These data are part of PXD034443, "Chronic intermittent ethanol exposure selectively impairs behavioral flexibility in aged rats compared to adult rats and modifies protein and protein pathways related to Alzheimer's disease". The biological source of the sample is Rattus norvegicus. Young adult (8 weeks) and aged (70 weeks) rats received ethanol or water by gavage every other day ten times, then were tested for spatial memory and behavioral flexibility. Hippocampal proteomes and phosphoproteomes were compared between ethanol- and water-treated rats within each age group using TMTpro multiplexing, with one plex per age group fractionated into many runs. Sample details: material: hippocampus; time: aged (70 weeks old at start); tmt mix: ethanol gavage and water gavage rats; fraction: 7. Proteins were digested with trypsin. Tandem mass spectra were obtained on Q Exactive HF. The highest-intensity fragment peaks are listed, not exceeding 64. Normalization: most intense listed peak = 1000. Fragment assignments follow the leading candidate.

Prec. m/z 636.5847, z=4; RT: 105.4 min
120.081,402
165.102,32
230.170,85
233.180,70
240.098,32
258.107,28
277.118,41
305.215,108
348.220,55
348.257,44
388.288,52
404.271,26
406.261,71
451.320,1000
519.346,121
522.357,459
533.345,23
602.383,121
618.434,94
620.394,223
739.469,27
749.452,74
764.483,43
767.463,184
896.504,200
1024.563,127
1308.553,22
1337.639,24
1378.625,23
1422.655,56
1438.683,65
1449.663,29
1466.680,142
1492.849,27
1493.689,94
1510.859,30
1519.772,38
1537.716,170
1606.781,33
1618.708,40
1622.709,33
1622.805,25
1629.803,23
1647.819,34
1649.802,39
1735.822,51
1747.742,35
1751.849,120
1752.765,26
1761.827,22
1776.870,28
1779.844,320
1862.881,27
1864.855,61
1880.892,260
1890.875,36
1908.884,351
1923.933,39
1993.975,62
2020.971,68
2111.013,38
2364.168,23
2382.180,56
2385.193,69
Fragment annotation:
- y1 +K[+304.2071], 451.320
- y2 +A, 522.357
- y4 +EL, 764.483
- y10, 1519.772
- y11 +Q, 1647.819
- y12 +E, 1776.870
- y13 +F, 1923.933
- b1 +[+304.2071]-T, 406.261
- b2 +I, 519.346
- b3 +T, 620.394
- b4 +F, 767.463
- b5 +E, 896.504
- b6 +Q, 1024.563
- b9 +FQE[+37.9469], 1466.680
- b10 +A, 1537.716
- b12 +LE, 1779.844
- b13 +E, 1908.884
- y11-H2O, 1629.803
- b3-H2O, 602.383
- b4-H2O, 749.452
- b9-NH3, 1449.663
- b12-H2O, 1761.827
- b13-H2O, 1890.875
- a4, 739.469
- a9, 1438.683
- a12, 1751.849
- a13, 1880.892
- EQ-H2O internal, 240.098
- EQ internal, 258.107
- FE internal, 277.118
- Imm-F, 120.081
- whole tag, 305.215
Plausible peptides: {"[+304.2071]-TITFEQFQEALEELAK[+304.2071] with a calcium ion in place of two protons (+37.947 Da) (unlocalised)": 0.90}
Protein match: Tubulin polymerization-promoting protein (Tppp, D3ZQL7) | Neutral mass: 2542.310 Da